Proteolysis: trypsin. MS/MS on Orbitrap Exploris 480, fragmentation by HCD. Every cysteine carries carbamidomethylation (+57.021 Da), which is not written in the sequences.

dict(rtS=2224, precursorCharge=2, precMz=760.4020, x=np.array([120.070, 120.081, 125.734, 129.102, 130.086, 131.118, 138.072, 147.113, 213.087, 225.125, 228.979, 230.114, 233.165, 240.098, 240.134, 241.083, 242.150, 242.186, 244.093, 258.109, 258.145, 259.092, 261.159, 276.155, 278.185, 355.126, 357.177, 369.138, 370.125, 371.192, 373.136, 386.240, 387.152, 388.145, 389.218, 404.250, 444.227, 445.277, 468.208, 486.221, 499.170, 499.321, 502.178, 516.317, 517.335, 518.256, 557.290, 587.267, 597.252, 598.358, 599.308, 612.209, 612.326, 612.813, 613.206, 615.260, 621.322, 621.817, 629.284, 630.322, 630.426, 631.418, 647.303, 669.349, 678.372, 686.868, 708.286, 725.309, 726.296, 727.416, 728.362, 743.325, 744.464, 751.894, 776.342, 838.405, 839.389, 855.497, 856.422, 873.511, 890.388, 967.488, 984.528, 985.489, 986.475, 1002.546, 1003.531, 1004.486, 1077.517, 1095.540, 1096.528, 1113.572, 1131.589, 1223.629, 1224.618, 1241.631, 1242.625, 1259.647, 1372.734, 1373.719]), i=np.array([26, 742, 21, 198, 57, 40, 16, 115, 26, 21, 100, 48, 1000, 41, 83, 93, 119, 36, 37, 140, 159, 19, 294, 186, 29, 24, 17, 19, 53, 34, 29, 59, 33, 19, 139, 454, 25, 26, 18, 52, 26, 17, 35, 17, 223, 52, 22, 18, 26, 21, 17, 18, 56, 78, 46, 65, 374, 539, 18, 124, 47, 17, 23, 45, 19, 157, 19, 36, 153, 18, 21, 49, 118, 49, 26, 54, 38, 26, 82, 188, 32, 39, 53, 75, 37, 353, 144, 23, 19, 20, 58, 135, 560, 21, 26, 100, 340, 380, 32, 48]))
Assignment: FLQEEENIIKEK (confidence 99%)
Formula: C68H110N16O23
Precursor error: -2.3 ppm
Intensity explained: 80%
Cleavages seen: 11 of 11
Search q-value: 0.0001
Precursor neutral mass: 1518.789 Da
Fragment matches:
immonium F	120.081
y1-H2O	129.102
y1-NH3	130.086
y1	147.113
int QE-CO	230.114
a2	233.165
int QE-H2O	240.098
int EE-H2O	241.083
int LQ	242.150
int IK	242.186
int EN	244.093
int QE	258.109
y2-H2O	258.145
int EE	259.092
b2	261.159
y2	276.155
int EEN-H2O	355.126
int ENI	357.177
int QEE-H2O	369.138
int LQE	371.192
int EEN	373.136
y3-H2O	386.240
int QEE	387.152
b3	389.218
y3	404.250
int EENI	486.221
y4-H2O	499.321
int EEEN	502.178
y4	517.335
b4	518.256
y9-H2O^2+	557.290
y10-H2O^2+	621.322
y10-NH3^2+	621.817
y10^2+	630.322
b5	647.303
y11^2+	686.868
y6	744.464
p-NH3^2+	751.894
b6	776.342
y7-H2O	855.497
y7	873.511
b7	890.388
y8-H2O	984.528
y8	1002.546
y9-H2O	1113.572
y9	1131.589
y10-H2O	1241.631
y10-NH3	1242.625
y10	1259.647
y11	1372.734